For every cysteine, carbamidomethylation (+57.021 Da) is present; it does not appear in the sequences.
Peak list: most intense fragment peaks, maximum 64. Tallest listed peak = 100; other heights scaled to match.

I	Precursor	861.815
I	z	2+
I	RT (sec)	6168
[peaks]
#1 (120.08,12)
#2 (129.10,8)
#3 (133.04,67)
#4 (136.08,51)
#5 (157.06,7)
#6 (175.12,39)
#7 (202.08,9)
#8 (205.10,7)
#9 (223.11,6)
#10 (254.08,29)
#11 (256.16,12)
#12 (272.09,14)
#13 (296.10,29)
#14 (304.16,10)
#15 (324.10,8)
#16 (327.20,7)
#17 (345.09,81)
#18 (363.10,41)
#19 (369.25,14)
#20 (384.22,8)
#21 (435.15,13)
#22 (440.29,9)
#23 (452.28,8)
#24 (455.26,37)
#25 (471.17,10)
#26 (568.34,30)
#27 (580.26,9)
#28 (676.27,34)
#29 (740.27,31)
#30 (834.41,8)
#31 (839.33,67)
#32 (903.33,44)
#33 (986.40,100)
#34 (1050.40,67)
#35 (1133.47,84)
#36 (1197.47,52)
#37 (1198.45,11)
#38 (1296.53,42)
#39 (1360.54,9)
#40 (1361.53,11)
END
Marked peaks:
- imm. F, 120.08
- imm. C(cam), 133.04
- imm. Y, 136.08
- y1, 175.12
- y2, 304.16
- b3-H2O, 345.09
- b3, 363.10
- CYF internal, 471.17
- y5-CH4SO, 676.27
- y5, 740.27
- y6-CH4SO, 839.33
- y6, 903.33
- y7-CH4SO, 986.40
- y7, 1050.40
- y8-CH4SO, 1133.47
- y8, 1197.47
- y9-CH4SO, 1296.53
- y9, 1360.54
Best match: DSCYFFYCM[Oxidation]EER
Est. probability: 0.99
Close rivals: n/a
Modifications: oxidation on M9
Molecular formula: C74H99N17O25S3
Monoisotopic mass: 1721.6160 Da
Explained intensity: 74%
Bonds covered: 7 of 11
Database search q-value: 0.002
Measured neutral mass: 1721.615 Da

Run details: The peptides result from digestion with trypsin. Run on Q Exactive Plus.